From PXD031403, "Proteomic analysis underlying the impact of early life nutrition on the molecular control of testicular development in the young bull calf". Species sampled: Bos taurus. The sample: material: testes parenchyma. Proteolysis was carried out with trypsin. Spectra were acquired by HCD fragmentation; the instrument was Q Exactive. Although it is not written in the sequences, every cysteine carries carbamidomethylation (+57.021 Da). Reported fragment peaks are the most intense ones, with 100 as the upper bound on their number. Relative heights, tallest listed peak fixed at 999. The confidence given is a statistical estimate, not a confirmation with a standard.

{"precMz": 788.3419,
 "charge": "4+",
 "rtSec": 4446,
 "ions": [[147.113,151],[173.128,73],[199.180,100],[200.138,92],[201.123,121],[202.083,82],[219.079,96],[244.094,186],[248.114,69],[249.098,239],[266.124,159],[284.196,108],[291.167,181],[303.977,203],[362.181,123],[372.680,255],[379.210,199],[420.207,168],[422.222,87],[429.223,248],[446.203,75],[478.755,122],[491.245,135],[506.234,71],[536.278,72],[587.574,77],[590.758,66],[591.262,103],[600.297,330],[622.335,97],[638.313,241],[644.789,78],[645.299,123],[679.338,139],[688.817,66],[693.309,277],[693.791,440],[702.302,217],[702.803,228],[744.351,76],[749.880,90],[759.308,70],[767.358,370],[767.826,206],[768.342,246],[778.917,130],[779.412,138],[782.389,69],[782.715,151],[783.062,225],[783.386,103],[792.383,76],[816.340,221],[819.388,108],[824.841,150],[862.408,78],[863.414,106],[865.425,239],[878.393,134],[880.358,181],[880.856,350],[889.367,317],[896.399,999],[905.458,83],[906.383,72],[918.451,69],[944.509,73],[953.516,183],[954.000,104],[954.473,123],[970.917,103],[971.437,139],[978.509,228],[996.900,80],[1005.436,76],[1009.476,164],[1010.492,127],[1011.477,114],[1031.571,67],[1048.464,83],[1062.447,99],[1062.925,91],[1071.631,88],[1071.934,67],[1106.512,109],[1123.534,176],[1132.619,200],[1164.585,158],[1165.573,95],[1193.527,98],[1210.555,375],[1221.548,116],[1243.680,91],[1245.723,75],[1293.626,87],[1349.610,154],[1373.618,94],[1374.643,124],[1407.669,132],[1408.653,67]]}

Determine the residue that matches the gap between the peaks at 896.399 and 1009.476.
A residue mass of 113.084, that of leucine or isoleucine (L/I), matches the observed gap of 113.077.

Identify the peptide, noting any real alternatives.
  QHLPADHSAAMEDMNEYSNIEEFAEGSK	99%

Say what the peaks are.
147.113 -> y1; 202.083 -> internal SN; 244.094 -> internal NE; 248.114 -> b2-18; 249.098 -> b2-17; 266.124 -> b2; 291.167 -> y3; 362.181 -> b3-17; 379.210 -> b3; 420.207 -> y4; 491.245 -> y5; 506.234 -> b10-17^2; 638.313 -> y6; 644.789 -> b12^2; 645.299 -> b6-17; 693.791 -> b13-17^2; 702.302 -> b13^2; 702.803 -> b13^2+i; 759.308 -> b14-17^2; 767.358 -> y7; 767.826 -> b14^2; 816.340 -> b15-17^2; 824.841 -> b15^2; 878.393 -> y8-18; 880.358 -> b16-18^2; 880.856 -> b16-17^2; 889.367 -> b16^2; 896.399 -> y8; 1009.476 -> y9; 1010.492 -> b10-18; 1011.477 -> b10-17; 1062.925 -> b19-17^2; 1106.512 -> y10-17; 1123.534 -> y10; 1193.527 -> y11-17; 1210.555 -> y11; 1373.618 -> y12

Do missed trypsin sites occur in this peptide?
Zero missed sites.

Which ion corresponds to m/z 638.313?
At m/z 638.313: y6, corresponding to the last 6 residues (FAEGSK), charge 1+.

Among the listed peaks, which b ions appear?
b2, b3, b12, b13, b14, b15 and b16.